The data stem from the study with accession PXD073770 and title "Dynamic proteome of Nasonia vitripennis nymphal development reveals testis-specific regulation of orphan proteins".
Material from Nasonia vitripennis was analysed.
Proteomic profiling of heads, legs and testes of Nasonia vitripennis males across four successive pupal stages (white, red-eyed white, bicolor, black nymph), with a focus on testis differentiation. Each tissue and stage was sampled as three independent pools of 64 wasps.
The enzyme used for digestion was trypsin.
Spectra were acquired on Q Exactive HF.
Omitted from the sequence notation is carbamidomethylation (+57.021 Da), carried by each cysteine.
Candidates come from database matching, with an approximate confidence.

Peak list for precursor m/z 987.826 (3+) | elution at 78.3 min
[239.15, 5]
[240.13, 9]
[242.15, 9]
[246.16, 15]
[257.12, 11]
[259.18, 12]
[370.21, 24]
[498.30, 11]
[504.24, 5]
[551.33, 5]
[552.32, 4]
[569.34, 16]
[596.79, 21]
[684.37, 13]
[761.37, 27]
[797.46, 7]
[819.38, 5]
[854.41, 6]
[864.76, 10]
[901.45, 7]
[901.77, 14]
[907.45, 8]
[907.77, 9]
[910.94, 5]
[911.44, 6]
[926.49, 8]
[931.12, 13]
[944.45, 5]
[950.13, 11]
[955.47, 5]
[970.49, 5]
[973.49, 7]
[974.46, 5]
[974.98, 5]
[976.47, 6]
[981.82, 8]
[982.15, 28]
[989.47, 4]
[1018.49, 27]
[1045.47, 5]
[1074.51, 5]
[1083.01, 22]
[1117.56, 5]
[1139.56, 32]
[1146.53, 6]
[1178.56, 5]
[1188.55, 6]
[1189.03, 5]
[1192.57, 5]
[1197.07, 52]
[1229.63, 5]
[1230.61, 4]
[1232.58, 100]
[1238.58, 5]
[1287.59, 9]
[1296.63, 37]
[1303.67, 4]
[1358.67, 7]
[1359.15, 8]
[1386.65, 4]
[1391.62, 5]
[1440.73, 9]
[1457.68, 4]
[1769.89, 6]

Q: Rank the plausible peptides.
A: LGAQKADLESQLADITDRFQQEEEAR - secure

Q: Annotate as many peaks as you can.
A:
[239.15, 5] [unknown]
[240.13, 9] [unknown]
[242.15, 9] [b_3]
[246.16, 15] [y_2]
[257.12, 11] [internal QQ]
[259.18, 12] [unknown]
[370.21, 24] [b_4]
[498.30, 11] [b_5]
[504.24, 5] [y_4]
[551.33, 5] [b_6-H2O]
[552.32, 4] [b_6-NH3]
[569.34, 16] [b_6]
[596.79, 21] [y_9²⁺]
[684.37, 13] [b_7]
[761.37, 27] [y_12²⁺]
[797.46, 7] [b_8]
[819.38, 5] [unknown]
[854.41, 6] [y_14²⁺]
[864.76, 10] [unknown]
[901.45, 7] [unknown]
[901.77, 14] [unknown]
[907.45, 8] [unknown]
[907.77, 9] [unknown]
[910.94, 5] [y_15²⁺]
[911.44, 6] [y_15²⁺ iso1]
[926.49, 8] [b_9]
[931.12, 13] [y_24³⁺]
[944.45, 5] [unknown]
[950.13, 11] [y_25³⁺]
[955.47, 5] [unknown]
[970.49, 5] [unknown]
[973.49, 7] [unknown]
[974.46, 5] [unknown]
[974.98, 5] [y_16²⁺]
[976.47, 6] [unknown]
[981.82, 8] [prec-H2O³⁺]
[982.15, 28] [prec-NH3³⁺]
[989.47, 4] [unknown]
[1018.49, 27] [y_17²⁺]
[1045.47, 5] [unknown]
[1074.51, 5] [y_18-NH3²⁺]
[1083.01, 22] [y_18²⁺]
[1117.56, 5] [unknown]
[1139.56, 32] [y_19²⁺]
[1146.53, 6] [unknown]
[1178.56, 5] [unknown]
[1188.55, 6] [y_20-NH3²⁺]
[1189.03, 5] [unknown]
[1192.57, 5] [y_9]
[1197.07, 52] [y_20²⁺]
[1229.63, 5] [b_22²⁺]
[1230.61, 4] [unknown]
[1232.58, 100] [y_21²⁺]
[1238.58, 5] [unknown]
[1287.59, 9] [unknown]
[1296.63, 37] [y_22²⁺]
[1303.67, 4] [unknown]
[1358.67, 7] [b_24²⁺]
[1359.15, 8] [unknown]
[1386.65, 4] [unknown]
[1391.62, 5] [y_11-NH3]
[1440.73, 9] [b_14]
[1457.68, 4] [unknown]
[1769.89, 6] [b_17]